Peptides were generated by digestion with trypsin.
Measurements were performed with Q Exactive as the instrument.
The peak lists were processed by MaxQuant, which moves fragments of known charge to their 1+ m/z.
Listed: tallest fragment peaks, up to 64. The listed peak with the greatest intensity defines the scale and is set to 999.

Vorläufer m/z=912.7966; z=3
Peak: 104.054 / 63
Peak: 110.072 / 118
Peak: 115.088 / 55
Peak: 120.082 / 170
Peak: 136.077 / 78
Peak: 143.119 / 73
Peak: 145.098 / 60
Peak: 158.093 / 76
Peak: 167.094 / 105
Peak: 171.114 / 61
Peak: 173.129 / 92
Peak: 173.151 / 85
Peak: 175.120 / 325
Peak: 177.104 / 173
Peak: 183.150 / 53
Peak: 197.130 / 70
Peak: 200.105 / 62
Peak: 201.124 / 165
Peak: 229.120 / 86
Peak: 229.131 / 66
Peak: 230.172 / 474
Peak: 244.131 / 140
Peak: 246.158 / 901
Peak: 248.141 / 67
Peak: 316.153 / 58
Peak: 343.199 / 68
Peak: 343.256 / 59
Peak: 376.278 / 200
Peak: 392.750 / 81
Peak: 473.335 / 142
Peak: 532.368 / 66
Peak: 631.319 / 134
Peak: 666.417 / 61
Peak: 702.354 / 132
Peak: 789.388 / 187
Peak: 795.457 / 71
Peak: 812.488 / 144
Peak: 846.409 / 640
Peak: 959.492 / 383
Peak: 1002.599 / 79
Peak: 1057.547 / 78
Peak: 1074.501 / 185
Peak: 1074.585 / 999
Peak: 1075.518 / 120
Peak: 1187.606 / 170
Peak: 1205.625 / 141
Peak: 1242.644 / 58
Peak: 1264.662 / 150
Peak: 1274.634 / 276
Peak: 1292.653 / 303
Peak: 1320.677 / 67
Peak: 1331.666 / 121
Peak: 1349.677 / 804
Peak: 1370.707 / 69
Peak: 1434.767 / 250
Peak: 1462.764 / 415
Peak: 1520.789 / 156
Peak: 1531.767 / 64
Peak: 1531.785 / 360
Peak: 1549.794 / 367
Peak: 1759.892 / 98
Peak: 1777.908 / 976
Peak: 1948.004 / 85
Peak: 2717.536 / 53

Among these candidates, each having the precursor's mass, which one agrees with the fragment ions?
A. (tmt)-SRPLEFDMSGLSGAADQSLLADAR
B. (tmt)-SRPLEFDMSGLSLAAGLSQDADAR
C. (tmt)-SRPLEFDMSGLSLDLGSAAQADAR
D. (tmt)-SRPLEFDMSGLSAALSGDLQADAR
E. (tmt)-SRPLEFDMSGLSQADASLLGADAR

The peptide is (tmt)-SRPLEFDMSGLSLDLGSAAQADAR (C). Matches among the b and y ions: 12 for A, 13 for B, 19 for C, 12 for D and 12 for E.

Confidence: firm
Fragment assignments: {"imm(M)": 104.054, "imm(F)": 120.082, "int GL-CO": 143.119, "y1-NH3": 158.093, "int GL": 171.114, "int LS-CO": 173.129, "y1": 175.120, "int AQ": 200.105, "int LS": 201.124, "int LD": 229.120, "y2-NH3": 229.131, "cleaved tag": 230.172, "y2": 246.158, "int SLD": 316.153, "y6": 631.319, "b4-NH3": 666.417, "y7": 702.354, "y8": 789.388, "b5-NH3": 795.457, "b5": 812.488, "y9": 846.409, "y10": 959.492, "b7-NH3": 1057.547, "b7": 1074.585, "y21-NH3 2+": 1075.518, "y12": 1187.606, "b8": 1205.625, "a9": 1264.662, "y13": 1274.634, "b9": 1292.653, "b10-H2O": 1331.666, "b10": 1349.677, "y14-NH3": 1370.707, "a11": 1434.767, "b11": 1462.764, "y16": 1531.767, "b12-H2O": 1531.785, "b12": 1549.794, "b14-H2O": 1759.892, "b14": 1777.908, "b16": 1948.004}